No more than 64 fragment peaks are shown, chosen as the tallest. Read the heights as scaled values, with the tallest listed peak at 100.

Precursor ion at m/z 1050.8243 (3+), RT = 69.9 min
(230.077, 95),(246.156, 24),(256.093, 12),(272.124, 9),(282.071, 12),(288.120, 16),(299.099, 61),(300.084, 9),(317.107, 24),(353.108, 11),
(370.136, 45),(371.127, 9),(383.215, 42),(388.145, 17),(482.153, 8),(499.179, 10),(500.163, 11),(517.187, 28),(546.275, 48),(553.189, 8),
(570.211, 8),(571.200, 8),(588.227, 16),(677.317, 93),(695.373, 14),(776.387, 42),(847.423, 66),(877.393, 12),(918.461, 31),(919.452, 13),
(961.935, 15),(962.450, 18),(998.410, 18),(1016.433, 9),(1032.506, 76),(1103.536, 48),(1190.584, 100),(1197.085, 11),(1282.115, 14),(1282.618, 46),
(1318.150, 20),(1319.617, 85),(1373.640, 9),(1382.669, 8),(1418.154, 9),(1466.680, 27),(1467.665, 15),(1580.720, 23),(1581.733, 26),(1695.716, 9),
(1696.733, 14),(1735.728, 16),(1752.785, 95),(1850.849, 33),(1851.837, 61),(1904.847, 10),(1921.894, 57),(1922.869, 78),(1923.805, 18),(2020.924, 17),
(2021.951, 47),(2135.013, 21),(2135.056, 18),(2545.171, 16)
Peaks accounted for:
1190.584 → y11
1752.785 → y16
230.077 → b2
677.317 → y5
1319.617 → y12
1922.869 → y18
1032.506 → y9
847.423 → y7
299.099 → b3-H2O
1851.837 → y17
1103.536 → y10
546.275 → y4
2021.951 → y19
370.136 → b4-H2O
776.387 → y6
383.215 → y3
918.461 → y8
517.187 → b5
1466.680 → y13
1581.733 → y14 M+1
317.107 → b3
246.156 → y2
1580.720 → y14
2135.013 → y20
998.410 → b11-H2O
388.145 → b4
588.227 → b6
288.120 → internal SAE
1735.728 → y16-NH3
961.935 → y18(2+)
1282.115 → y25(2+)
500.163 → b5-NH3
499.179 → b5-H2O
1904.847 → y18-H2O
1373.640 → y27-NH3(2+)
1016.433 → b11
272.124 → internal AEA
300.084 → b3-NH3
571.200 → b6-NH3
570.211 → b6-H2O
Call: NDSAEAGNGTVLVAVGDNFESANAAVMYHAR
Confidence in the match: very high
Error: +1.2 ppm | Share of listed intensity explained: 78% | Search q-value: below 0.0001 | Species: Sordaria macrospora | Observed mass: 3149.451 Da | Order not shown by the fragments: N1-D2, G7-V11, G16-D17, A30-R31

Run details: Material from Sordaria macrospora was analysed. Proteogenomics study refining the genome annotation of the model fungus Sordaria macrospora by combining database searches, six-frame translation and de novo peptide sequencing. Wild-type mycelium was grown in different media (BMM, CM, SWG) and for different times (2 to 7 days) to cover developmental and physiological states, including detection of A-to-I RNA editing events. Experimental condition: strain: R19027 (wild type); genotype: wild type; genome: PRJNA391581; material: mycelium; time: 7 days; medium: BMM liquid medium; method: trypsin digestion, pH 8. Proteolysis was carried out with trypsin.